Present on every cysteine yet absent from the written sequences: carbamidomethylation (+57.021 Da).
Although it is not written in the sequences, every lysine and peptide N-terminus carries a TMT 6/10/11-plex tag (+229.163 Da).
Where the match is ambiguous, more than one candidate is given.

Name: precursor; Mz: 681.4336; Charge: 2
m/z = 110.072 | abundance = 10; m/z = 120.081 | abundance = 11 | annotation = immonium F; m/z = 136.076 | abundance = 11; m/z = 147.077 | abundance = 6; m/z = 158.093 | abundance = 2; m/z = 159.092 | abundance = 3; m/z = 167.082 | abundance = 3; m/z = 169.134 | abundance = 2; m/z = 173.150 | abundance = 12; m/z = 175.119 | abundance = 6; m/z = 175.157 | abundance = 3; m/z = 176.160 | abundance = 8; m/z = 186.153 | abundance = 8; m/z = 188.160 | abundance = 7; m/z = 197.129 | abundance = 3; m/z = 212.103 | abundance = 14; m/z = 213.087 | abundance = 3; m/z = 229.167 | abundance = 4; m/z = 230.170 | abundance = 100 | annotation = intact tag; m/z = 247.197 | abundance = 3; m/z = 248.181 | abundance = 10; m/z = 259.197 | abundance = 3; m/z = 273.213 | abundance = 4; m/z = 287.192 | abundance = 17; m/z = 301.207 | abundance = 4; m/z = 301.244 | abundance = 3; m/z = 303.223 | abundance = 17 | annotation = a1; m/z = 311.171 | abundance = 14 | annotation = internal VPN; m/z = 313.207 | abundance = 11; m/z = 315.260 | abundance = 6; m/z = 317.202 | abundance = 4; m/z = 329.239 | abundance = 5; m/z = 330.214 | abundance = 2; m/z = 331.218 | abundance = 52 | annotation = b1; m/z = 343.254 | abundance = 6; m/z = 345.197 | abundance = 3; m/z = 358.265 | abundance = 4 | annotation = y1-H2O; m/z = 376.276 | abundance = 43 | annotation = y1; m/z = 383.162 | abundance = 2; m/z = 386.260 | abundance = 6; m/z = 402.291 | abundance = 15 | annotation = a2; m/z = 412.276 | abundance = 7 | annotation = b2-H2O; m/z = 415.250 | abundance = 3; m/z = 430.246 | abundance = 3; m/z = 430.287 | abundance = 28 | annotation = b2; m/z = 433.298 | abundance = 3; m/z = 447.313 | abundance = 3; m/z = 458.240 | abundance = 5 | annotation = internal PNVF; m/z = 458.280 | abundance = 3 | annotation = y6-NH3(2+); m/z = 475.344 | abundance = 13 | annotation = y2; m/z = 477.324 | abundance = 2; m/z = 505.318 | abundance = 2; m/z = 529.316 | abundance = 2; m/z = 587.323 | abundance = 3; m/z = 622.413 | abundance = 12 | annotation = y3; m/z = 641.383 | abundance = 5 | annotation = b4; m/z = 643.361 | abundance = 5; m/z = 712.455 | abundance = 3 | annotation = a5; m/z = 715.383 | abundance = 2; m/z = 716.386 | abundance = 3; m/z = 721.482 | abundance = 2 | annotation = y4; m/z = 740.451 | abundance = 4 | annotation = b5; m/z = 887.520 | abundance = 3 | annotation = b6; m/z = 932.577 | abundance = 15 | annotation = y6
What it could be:
1. TVPNVFVK (confidence 99%)
Modified residues: only the fixed ones; Backbone bonds with an ion: 6 of 7; Neutral mass: 1360.853 Da; Stretches of unproven order: P3-N4

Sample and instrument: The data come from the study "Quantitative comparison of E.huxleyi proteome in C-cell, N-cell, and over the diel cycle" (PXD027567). Source organism: Emiliania huxleyi. The sample was digested using trypsin. For these measurements the instrument was Q Exactive HF and fragmentation was done by HCD.